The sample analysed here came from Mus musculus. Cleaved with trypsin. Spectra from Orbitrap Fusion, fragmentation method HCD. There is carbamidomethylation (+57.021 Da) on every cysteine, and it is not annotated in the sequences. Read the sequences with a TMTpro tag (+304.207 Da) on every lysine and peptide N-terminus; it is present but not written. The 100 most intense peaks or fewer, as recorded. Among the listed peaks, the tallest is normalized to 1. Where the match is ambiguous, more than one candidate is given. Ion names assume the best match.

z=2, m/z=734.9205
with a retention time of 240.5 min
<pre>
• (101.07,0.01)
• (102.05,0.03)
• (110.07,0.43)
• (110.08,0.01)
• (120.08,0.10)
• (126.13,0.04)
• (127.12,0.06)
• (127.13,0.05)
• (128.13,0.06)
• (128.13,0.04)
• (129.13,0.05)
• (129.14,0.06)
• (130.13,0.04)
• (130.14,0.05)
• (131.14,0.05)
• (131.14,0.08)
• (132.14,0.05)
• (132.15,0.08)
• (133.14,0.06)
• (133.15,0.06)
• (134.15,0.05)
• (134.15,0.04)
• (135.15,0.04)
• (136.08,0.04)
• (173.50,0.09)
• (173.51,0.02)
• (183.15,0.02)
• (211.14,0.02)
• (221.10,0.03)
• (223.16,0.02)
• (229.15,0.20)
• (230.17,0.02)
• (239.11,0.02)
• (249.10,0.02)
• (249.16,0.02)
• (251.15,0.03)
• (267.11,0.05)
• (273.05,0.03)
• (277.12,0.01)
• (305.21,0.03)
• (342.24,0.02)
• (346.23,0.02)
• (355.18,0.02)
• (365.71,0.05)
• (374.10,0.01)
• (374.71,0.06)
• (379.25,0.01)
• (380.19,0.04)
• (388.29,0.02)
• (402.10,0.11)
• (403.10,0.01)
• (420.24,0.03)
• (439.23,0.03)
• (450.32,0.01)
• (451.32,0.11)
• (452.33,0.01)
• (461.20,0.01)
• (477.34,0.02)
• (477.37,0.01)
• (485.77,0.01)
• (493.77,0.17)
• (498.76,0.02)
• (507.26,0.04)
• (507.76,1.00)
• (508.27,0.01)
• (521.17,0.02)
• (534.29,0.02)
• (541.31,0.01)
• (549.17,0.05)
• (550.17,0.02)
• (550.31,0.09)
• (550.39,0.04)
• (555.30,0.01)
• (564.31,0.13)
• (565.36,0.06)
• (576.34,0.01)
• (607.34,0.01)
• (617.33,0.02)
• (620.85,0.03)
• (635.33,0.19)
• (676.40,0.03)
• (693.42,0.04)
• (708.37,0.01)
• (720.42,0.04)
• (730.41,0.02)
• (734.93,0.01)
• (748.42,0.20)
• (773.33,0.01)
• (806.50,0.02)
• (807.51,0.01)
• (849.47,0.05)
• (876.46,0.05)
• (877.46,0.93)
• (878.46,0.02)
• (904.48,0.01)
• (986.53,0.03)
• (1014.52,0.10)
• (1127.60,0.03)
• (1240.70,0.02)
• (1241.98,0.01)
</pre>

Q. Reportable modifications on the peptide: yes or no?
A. No modifications to list.

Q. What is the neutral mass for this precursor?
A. (m/z − 1.00728) × 2 = 1467.826 Da.

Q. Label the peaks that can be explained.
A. 229.15 -> y2+ +PL; 342.24 -> y3+ +L; 420.24 -> b1+ +D; 534.29 -> b2+ +N; 635.33 -> b3+ +T; 748.42 -> b4+ +I; 877.46 -> b5+ +E; 1014.52 -> b6+ +H; 507.76 -> b6++; 1127.60 -> b7+ +L; 564.31 -> b7++; 620.85 -> b8++ +L; 211.14 -> y2-H2O+; 617.33 -> b3-H2O+; 730.41 -> b4-H2O+; 498.76 -> b6-H2O++; 555.30 -> b7-H2O++; 607.34 -> a3+; 720.42 -> a4+; 849.47 -> a5+; 986.53 -> a6+; 734.93 -> parent++; 223.16 -> internal HL-CO; 239.11 -> internal EH-CO; 249.10 -> internal EH-H2O; 251.15 -> internal HL; 267.11 -> internal EH; 380.19 -> internal IEH; 102.05 -> imm. E; 110.07 -> imm. H; 305.21 -> intact tag; 126.13 -> reporter ion; 127.12 -> reporter ion; 127.13 -> reporter ion; 128.13 -> reporter ion; 128.13 -> reporter ion; 129.13 -> reporter ion; 129.14 -> reporter ion; 130.13 -> reporter ion; 130.14 -> reporter ion; 131.14 -> reporter ion; 131.14 -> reporter ion; 132.14 -> reporter ion; 132.15 -> reporter ion; 133.14 -> reporter ion; 133.15 -> reporter ion; 134.15 -> reporter ion; 134.15 -> reporter ion; 135.15 -> reporter ion; 508.27 -> b6++ isotope; 878.46 -> b5+ isotope

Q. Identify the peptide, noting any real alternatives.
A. DNTIEHLLPL (99%)

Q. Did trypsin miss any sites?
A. The peptide contains none.